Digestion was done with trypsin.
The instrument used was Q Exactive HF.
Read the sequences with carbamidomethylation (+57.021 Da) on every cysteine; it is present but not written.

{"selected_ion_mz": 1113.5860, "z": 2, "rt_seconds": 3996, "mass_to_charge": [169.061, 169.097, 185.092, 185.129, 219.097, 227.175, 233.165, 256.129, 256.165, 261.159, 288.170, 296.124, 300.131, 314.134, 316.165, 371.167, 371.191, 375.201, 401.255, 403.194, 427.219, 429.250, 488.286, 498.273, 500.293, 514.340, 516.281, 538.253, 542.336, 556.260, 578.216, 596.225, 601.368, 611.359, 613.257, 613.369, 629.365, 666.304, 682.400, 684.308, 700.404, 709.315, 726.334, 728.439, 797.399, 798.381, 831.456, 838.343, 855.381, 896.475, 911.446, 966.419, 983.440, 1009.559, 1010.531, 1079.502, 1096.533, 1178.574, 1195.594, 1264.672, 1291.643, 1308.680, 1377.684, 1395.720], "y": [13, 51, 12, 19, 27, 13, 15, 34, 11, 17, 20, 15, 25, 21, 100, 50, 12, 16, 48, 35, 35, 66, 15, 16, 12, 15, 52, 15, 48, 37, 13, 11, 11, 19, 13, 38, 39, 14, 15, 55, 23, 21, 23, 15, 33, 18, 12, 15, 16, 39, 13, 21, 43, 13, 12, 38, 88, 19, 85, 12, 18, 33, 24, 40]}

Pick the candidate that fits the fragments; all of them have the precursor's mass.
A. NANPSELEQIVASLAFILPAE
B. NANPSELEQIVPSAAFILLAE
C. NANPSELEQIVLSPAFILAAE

Answer: C

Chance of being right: 0.99
Identified fragments: y2 219.097, y8 831.456, b3 300.131, b6 613.257, b7 726.334, b8 855.381, b9 983.440, b10 1096.533, b11 1195.594, b12 1308.680, b13 1395.720, b2-NH3 169.061, b6-NH3 596.225, b7-NH3 709.315, b9-NH3 966.419, b10-NH3 1079.502, b11-NH3 1178.574, b12-NH3 1291.643, b13-H2O 1377.684, internal-SPA 256.129, internal-LAA 256.165, internal-PSE-H2O 296.124, internal-PSE 314.134, internal-PAF 316.165, internal-LEQ 371.191, internal-SPAF 403.194, internal-PSEL 427.219, internal-PAFI 429.250, internal-PAFIL 542.336, internal-PSELE 556.260, internal-PAFILA 613.369